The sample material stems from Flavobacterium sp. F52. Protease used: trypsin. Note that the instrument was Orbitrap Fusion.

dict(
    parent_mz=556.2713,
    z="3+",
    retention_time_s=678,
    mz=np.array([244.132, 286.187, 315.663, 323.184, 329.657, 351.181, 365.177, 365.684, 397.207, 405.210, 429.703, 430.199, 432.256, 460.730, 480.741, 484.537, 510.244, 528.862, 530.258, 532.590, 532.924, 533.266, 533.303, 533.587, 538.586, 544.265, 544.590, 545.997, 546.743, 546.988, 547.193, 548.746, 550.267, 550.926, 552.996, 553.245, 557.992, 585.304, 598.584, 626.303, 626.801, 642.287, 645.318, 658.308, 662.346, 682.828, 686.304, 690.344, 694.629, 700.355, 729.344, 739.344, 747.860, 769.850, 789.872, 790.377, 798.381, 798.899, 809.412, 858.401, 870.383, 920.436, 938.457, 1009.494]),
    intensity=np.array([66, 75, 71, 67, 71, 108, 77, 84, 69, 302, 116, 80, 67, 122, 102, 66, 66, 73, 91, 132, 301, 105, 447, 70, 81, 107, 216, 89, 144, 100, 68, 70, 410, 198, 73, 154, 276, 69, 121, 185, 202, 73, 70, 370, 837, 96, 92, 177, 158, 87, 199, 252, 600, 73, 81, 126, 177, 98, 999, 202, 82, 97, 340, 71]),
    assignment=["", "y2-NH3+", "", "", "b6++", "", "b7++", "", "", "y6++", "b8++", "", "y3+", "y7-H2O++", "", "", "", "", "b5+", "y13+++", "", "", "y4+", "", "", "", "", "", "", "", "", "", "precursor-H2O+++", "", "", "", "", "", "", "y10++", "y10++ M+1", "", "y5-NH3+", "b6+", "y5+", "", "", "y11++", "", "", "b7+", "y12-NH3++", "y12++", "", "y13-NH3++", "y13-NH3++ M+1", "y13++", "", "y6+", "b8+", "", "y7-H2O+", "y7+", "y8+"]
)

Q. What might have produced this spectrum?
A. {"ATDKNQAEFETERK": "firm, 99%"}